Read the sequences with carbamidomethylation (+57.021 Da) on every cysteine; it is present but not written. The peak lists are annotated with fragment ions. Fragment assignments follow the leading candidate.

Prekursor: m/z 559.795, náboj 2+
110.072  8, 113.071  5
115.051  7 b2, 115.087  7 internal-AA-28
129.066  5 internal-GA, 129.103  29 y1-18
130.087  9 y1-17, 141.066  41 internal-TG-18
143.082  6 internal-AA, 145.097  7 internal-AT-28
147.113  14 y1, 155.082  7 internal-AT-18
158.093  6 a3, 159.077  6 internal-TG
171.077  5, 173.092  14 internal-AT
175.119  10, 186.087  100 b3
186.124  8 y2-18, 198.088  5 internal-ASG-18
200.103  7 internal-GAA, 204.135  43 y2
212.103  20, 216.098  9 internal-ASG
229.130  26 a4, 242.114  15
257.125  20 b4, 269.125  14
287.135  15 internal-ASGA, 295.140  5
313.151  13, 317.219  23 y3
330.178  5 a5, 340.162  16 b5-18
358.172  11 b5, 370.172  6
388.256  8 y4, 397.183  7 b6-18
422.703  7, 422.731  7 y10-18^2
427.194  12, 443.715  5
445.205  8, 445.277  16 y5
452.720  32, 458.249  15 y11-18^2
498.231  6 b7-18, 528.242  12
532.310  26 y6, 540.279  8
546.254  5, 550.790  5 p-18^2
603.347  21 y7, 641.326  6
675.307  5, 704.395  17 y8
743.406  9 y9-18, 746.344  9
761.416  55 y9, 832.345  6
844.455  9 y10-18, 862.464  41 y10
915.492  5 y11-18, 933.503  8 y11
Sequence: GGAATGTASGAIGK
Confidence: almost certain, 99%
Modifications: none; Chemical formula: C45H79N15O18; Measured neutral mass: 1117.575 Da

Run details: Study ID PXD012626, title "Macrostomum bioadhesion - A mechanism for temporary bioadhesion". The biological material was derived from Macrostomum lignano. Sample conditions: strain: DV1. The digest was prepared with trypsin. MS/MS on Q Exactive, fragmentation by HCD.